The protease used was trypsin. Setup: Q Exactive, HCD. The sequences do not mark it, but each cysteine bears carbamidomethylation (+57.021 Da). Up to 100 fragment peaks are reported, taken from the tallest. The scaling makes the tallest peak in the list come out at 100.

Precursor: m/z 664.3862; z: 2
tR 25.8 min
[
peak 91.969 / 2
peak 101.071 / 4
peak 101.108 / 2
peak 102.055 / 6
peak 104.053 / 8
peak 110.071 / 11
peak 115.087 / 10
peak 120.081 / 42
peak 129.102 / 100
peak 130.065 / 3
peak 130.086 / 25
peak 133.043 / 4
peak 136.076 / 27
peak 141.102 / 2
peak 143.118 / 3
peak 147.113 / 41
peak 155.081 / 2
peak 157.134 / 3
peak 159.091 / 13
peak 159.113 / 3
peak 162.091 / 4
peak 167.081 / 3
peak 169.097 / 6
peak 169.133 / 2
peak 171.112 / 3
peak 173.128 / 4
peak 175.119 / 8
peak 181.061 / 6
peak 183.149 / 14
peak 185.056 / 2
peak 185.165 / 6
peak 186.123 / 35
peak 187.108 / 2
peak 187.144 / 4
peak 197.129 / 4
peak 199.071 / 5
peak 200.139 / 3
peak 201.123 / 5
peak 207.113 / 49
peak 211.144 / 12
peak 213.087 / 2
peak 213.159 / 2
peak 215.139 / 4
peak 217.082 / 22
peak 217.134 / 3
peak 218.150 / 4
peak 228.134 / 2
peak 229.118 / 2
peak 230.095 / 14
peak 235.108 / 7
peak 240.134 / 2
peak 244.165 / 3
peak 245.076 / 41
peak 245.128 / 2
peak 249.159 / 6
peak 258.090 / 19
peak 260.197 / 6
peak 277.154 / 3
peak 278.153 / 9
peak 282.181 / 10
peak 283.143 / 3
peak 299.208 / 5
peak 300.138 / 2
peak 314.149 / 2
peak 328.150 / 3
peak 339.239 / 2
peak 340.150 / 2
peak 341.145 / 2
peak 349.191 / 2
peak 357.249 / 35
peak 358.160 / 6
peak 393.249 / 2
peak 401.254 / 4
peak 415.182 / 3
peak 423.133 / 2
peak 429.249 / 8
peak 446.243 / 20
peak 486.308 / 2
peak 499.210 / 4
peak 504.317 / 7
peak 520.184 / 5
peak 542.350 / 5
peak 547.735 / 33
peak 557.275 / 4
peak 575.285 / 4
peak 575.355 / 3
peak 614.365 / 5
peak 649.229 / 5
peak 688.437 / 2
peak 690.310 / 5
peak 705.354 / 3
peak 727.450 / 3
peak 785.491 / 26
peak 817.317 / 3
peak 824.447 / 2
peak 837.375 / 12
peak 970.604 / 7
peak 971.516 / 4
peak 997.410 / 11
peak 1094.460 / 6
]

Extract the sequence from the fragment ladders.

The precursor m/z of 664.3862 at charge 2+ translates to a neutral mass of 1326.758 Da.

The y-ion series, read from the C-terminus, with a start of 19.018 (water plus a proton):
y1 147.113: +128.095 = K
y2 260.197: +113.084 = L/I
y3 357.249: +97.052 = P
y4 504.317: +147.068 = F
y5 575.355: +71.038 = A
y6 688.437: +113.082 = L/I
y7 785.491: +97.054 = P
y9 970.604: +185.113 = perhaps G + K (order unknown)
From the last y ion up to MH+: 357.16 = a stretch of undetermined residues

Reading the b ions from the N-terminus, with a proton (1.007) as the start:
b2 245.076: +244.069 = perhaps D + E, or M(+15.99) + P (order unknown)
b3 358.160: +113.084 = L/I
b4 415.182: +57.022 = G
b? 824.447: +409.265 = a stretch of undetermined residues
b? 971.516: +147.069 = F
Going from the last b ion to the whole peptide (MH+ minus water): 338.24 = a stretch of undetermined residues

b 415.182 plus y 785.491 differs from the neutral mass plus two protons by 128.10 = K

Together the steps give <gap 244.069>LGKPLAFPLK, with each open stretch written as its mass. Read L as L or I.

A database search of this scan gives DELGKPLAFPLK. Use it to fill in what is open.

Gap 244.069 -> DE (244.070)
Calculated mass 1326.755 Da; observed 1326.758 Da.

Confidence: 99%
Explained peaks: K immonium = 101.108; E immonium = 102.055; F immonium = 120.081; y1-18 = 129.102; y1-17 = 130.086; y1 = 147.113; a2 = 217.082; b2 = 245.076; y2 = 260.197; internal-PLA = 282.181; internal-LGK = 299.208; y3-18 = 339.239; b3-18 = 340.150; y3 = 357.249; b3 = 358.160; y7^2 = 393.249; b4 = 415.182; internal-PLAF = 429.249; y4-18 = 486.308; y4 = 504.317; y10^2 = 542.350; y5 = 575.355; y6 = 688.437; y7 = 785.491; b8 = 824.447; y9 = 970.604; b9 = 971.516
Probable second peptide in the scan: SFPCFDEPAMK [z=2] - b2 = 235.108; y2 = 278.153; y3 = 349.191; y4 = 446.243; y5 = 575.285; y6 = 690.310; y7 = 837.375; y8 = 997.410; y9 = 1094.460